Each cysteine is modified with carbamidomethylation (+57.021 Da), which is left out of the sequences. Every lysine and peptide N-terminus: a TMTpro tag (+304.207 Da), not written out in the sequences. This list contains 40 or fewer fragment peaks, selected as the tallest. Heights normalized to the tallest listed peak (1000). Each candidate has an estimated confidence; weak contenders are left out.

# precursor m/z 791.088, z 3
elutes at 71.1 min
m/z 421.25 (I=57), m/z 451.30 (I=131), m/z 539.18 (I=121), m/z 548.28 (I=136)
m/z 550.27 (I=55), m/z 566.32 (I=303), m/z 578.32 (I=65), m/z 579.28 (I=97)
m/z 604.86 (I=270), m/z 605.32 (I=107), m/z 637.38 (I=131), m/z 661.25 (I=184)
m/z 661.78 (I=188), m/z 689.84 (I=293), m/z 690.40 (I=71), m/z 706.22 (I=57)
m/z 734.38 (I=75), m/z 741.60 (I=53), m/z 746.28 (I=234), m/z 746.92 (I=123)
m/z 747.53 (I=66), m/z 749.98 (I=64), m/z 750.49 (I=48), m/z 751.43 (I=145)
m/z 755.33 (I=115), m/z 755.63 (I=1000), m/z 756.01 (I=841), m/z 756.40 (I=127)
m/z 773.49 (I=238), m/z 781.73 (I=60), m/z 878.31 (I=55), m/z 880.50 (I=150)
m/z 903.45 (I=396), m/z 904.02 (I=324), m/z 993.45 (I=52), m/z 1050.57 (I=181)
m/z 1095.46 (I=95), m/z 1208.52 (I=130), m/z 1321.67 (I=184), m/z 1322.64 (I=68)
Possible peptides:
1) ETEGTDSALIGLENADK [0.99]
Modified residues: only the fixed ones
Calculated monoisotopic mass: 2370.2411 Da
Explained intensity: 46%
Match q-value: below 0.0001
Protein match: Putative ABC transporter, periplasmic iron-siderophore binding protein (KY5_7488c, A0A291QLW3)
Protein positions: 255-271
Order not shown by the fragments: E1-A8
Ion assignments: 451.30 is y1+, 539.18 is b8-H2O++, 548.28 is b8++ or y2-H2O+, 566.32 is y2+, 604.86 is b9++, 637.38 is y3+, 661.78 is b10++, 689.84 is b11++, 734.38 is y4-NH3+, 746.28 is b12++, 751.43 is y4+, 880.50 is y5+, 903.45 is b15++, 993.45 is y6+, 1050.57 is y7+, 1095.46 is b8+, 1208.52 is b9+, 1321.67 is b10+, 1322.64 is b10+ isotope

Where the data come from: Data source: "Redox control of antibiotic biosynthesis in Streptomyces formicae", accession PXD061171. Organism of origin: Streptomyces formicae. The protein sample was treated with trypsin for digestion. Recorded with CID fragmentation (instrument: Orbitrap Eclipse). Fragment tolerance: 0.5 m/z.